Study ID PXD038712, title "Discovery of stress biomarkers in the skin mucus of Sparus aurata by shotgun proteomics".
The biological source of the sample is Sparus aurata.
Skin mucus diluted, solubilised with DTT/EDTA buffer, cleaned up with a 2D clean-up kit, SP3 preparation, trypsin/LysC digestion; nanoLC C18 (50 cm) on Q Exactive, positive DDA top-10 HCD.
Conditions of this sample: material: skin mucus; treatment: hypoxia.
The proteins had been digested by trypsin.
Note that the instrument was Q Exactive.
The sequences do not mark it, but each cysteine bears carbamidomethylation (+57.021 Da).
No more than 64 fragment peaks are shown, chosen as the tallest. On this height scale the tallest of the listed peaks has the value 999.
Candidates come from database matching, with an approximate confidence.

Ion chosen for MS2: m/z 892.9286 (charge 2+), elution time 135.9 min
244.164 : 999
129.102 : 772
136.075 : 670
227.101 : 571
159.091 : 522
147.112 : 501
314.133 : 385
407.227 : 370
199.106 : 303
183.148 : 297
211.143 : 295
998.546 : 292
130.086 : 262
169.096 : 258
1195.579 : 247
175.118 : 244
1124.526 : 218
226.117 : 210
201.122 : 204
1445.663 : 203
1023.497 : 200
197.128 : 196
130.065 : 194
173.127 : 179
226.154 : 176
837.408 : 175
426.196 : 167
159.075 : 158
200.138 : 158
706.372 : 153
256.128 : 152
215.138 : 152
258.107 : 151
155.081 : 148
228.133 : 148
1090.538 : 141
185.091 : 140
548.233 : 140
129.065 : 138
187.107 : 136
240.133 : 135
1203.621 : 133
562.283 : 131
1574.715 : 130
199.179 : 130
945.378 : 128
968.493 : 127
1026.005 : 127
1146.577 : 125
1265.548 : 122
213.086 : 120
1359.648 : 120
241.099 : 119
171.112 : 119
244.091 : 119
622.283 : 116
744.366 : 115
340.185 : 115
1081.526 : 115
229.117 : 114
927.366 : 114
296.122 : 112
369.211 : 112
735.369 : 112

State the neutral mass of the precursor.
The calculation (m/z − 1.00728) × 2 returns 1783.843 Da.

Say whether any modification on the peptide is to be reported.
None to report.

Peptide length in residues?
It contains 15 residues.

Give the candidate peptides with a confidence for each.
LPESYATWMGEIYPK (very high)

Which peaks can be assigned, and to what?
[(244.164, "y2"), (129.102, "y1-H2O"), (136.075, "imm(Y)"), (227.101, "PE internal"), (159.091, "imm(W)"), (147.112, "y1"), (314.133, "PES internal"), (407.227, "y3"), (199.106, "PE-CO internal"), (183.148, "a2"), (211.143, "b2"), (130.086, "y1-NH3"), (1195.579, "y10"), (1124.526, "y9"), (1445.663, "y12"), (1023.497, "y8"), (226.154, "y2-H2O"), (837.408, "y7"), (706.372, "y6"), (548.233, "PESYA internal"), (1574.715, "y13"), (1265.548, "b11"), (340.185, "b3"), (296.122, "PES-H2O internal")]

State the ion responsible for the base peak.
The ion y2 accounts for m/z 244.164: the last 2 residues (PK), charge 1+.

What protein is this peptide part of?
Xaa-Pro dipeptidase (PEPD, A0A671XC45), residues 100 to 114.

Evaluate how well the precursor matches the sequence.
Using the theoretical m/z of 892.9318, one obtains an error of -3.6 ppm.

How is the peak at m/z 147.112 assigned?
Peak at m/z 147.112, assigned y1: the last residue (K), charge 1+.